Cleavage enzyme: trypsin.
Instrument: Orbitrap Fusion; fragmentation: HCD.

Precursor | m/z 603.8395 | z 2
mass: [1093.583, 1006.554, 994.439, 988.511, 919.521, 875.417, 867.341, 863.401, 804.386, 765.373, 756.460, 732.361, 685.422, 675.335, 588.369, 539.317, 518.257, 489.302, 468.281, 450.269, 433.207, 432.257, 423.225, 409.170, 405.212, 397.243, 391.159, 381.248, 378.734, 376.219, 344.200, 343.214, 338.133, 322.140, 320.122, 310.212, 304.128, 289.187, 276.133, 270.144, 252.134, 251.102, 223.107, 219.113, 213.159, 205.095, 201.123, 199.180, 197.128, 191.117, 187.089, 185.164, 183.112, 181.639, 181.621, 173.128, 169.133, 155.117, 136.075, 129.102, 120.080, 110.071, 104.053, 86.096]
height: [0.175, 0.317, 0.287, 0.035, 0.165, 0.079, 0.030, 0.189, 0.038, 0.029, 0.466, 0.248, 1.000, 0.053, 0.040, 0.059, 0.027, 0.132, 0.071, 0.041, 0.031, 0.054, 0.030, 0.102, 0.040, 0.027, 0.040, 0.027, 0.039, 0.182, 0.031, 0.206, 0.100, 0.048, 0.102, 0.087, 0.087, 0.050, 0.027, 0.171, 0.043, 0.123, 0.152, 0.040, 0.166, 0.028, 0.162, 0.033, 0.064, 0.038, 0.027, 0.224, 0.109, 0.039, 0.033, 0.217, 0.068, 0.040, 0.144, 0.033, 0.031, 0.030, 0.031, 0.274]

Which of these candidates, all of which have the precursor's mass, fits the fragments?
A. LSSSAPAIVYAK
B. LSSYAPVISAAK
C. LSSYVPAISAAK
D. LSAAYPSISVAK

B - LSSYAPVISAAK. b and y ion matches: 4 for A, 12 for B, 9 for C and 3 for D.

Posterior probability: 0.99
Matched peaks: 86.096 (imm. L/I), 129.102 (y1-H2O), 136.075 (imm. Y), 169.133 (int PV-CO), 173.128 (a2), 183.112 (b2-H2O), 185.164 (int VI-CO), 197.128 (int PV), 201.123 (b2), 213.159 (int VI), 223.107 (int SY-CO), 251.102 (int SY), 270.144 (b3-H2O), 289.187 (y3), 304.128 (int SYA-H2O), 310.212 (int PVI), 320.122 (int SSY-H2O), 322.140 (int SYA), 338.133 (int SSY), 343.214 (y7^2), 376.219 (y4), 378.734 (y8^2), 381.248 (int APVI), 397.243 (int PVIS), 409.170 (int SSYA), 433.207 (b4-H2O), 468.281 (int PVISA), 489.302 (y5), 539.317 (int PVISAA), 588.369 (y6), 685.422 (y7), 756.460 (y8), 919.521 (y9), 1006.554 (y10), 1093.583 (y11)